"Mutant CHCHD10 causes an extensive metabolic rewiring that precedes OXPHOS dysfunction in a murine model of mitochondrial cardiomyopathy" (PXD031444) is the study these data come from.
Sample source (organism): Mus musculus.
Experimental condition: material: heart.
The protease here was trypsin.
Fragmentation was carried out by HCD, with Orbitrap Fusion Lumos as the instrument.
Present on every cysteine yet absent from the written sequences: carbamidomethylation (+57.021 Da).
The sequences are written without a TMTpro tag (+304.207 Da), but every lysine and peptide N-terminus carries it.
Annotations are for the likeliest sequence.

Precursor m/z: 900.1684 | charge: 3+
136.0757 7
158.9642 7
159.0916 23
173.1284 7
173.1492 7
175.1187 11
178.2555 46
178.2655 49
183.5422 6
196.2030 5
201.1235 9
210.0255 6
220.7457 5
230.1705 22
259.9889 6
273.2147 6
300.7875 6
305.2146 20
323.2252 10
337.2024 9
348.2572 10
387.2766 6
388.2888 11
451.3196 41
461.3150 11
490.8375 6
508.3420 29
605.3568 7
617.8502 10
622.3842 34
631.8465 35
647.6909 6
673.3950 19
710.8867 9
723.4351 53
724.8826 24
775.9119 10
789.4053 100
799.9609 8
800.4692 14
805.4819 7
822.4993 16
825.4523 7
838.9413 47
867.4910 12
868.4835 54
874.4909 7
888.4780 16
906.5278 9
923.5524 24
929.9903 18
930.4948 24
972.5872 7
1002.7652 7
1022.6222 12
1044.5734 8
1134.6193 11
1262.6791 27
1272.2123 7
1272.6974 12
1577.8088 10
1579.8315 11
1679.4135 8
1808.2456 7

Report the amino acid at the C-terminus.
Lysine, K.

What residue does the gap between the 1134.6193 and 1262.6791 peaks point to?
The two peaks differ by 128.0598; this matches glutamine (Q), residue mass 128.0586.

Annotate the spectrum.
y1 = 451.3196, y2 = 508.3420, y3 = 622.3842, y4 = 723.4351, y5 = 822.4993, y6 = 923.5524, y7 = 1022.6222, b1 = 461.3150, b3 = 673.3950, b3 2+ = 337.2024, b8 = 1134.6193, b9 = 1262.6791, b9 2+ = 631.8465, b10 2+ = 724.8826, b11 = 1577.8088, b11 2+ = 789.4053, b12 2+ = 838.9413, b13 2+ = 888.4780, y3-NH3 = 605.3568, y5-NH3 = 805.4819, y6-NH3 = 906.5278, b14-H2O 2+ = 929.9903, b14-NH3 2+ = 930.4948, internal VT-CO = 173.1284, internal VT = 201.1235, immonium W = 159.0916, tag ion = 305.2146

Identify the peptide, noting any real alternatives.
1) RPDFAVSGQWEVVTVTNGK (99%)